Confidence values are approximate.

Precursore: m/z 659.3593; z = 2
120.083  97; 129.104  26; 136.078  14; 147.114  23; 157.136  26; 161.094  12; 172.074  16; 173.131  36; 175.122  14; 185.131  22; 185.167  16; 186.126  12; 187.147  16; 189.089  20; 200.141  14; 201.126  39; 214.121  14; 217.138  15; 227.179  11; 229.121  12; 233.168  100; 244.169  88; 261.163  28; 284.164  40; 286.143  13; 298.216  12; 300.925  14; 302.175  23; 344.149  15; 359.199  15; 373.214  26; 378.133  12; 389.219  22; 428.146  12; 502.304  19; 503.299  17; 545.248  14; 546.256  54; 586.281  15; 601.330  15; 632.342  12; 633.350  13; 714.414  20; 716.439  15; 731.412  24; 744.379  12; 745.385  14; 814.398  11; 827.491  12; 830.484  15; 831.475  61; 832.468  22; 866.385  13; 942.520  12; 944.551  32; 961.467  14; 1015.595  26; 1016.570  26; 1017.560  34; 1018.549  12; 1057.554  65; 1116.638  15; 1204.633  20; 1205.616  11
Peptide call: IFN[Deamidated]DILEIDPK
Certainty: 0.99
Mods: deamidation on N3
Calculated mass: 1316.6864 Da
Precursor error: +13.4 ppm
Share of listed intensity explained: 36%
Bonds covered: 9 of 10
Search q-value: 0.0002
Precursor neutral mass: 1316.704 Da
Peak annotations:
120.083  97 "F immonium"; 129.104  26 "y1-H2O"; 136.078  14 "n/a"; 147.114  23 "y1"; 157.136  26 "n/a"; 161.094  12 "n/a"; 172.074  16 "n/a"; 173.131  36 "n/a"; 175.122  14 "n/a"; 185.131  22 "n/a"; 185.167  16 "n/a"; 186.126  12 "n/a"; 187.147  16 "n/a"; 189.089  20 "n/a"; 200.141  14 "n/a"; 201.126  39 "n/a"; 214.121  14 "n/a"; 217.138  15 "n/a"; 227.179  11 "n/a"; 229.121  12 "n/a"; 233.168  100 "a2"; 244.169  88 "y2"; 261.163  28 "b2"; 284.164  40 "n/a"; 286.143  13 "n/a"; 298.216  12 "n/a"; 300.925  14 "n/a"; 302.175  23 "n/a"; 344.149  15 "internal N[Deamidated]DI"; 359.199  15 "y3"; 373.214  26 "n/a"; 378.133  12 "internal FN[Deamidated]D"; 389.219  22 "n/a"; 428.146  12 "n/a"; 502.304  19 "n/a"; 503.299  17 "n/a"; 545.248  14 "n/a"; 546.256  54 "n/a"; 586.281  15 "n/a"; 601.330  15 "y5"; 632.342  12 "n/a"; 633.350  13 "n/a"; 714.414  20 "y6"; 716.439  15 "n/a"; 731.412  24 "n/a"; 744.379  12 "n/a"; 745.385  14 "n/a"; 814.398  11 "n/a"; 827.491  12 "y7"; 830.484  15 "n/a"; 831.475  61 "n/a"; 832.468  22 "n/a"; 866.385  13 "n/a"; 942.520  12 "y8"; 944.551  32 "n/a"; 961.467  14 "n/a"; 1015.595  26 "n/a"; 1016.570  26 "n/a"; 1017.560  34 "n/a"; 1018.549  12 "n/a"; 1057.554  65 "y9"; 1116.638  15 "n/a"; 1204.633  20 "y10"; 1205.616  11 "n/a"

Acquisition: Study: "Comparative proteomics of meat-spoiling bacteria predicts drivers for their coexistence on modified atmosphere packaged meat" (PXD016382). Sample conditions: material: bacterial cells; medium: meat simulation medium; time: exponential growth phase. Digest: trypsin. The spectra come from Q Exactive HF-X, and fragmentation was by HCD.